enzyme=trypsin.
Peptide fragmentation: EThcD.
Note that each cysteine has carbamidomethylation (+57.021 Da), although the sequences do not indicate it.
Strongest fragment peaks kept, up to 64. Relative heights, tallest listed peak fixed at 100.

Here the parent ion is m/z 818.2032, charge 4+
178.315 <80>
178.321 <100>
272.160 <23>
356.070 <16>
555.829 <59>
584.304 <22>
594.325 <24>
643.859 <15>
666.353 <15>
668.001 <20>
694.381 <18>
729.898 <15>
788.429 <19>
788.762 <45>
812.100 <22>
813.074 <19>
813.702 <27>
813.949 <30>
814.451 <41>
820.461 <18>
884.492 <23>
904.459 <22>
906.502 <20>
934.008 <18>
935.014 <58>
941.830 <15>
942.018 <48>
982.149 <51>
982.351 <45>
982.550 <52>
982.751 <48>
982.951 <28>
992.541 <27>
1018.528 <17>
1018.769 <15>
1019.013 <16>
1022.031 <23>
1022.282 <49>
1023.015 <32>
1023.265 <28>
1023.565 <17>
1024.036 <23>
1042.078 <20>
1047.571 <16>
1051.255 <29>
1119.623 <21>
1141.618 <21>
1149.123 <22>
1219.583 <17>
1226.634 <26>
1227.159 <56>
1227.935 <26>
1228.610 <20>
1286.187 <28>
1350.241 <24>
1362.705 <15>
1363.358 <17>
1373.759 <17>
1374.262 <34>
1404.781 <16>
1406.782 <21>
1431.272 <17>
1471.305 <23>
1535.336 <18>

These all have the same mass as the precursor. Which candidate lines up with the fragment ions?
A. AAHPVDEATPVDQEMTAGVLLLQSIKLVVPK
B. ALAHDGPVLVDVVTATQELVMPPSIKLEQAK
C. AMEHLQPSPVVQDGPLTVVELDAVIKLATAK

Candidate B: ALAHDGPVLVDVVTATQELVMPPSIKLEQAK. b, y, c and z ions matched: 1 for A, 21 for B and 2 for C.

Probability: 99%
Peak annotations:
internal VTA: 272.160
y10^2: 555.829
b12^2: 594.325
b13^2: 643.859
b14^2: 694.381
b15^2: 729.898
p-18^4: 813.702
p-17^4: 813.949
y16^2: 906.502
z17^2: 934.008
y17^2: 942.018
y18^2: 992.541
c20^2: 1023.565
y19^2: 1042.078
c30^3: 1047.571
y21^2: 1149.123
c25^2: 1286.187
c26^2: 1350.241
z26^2: 1373.759
z26^2 iso1: 1374.262
c14: 1404.781
c27^2: 1406.782
z27^2: 1431.272
c28^2: 1471.305
c29^2: 1535.336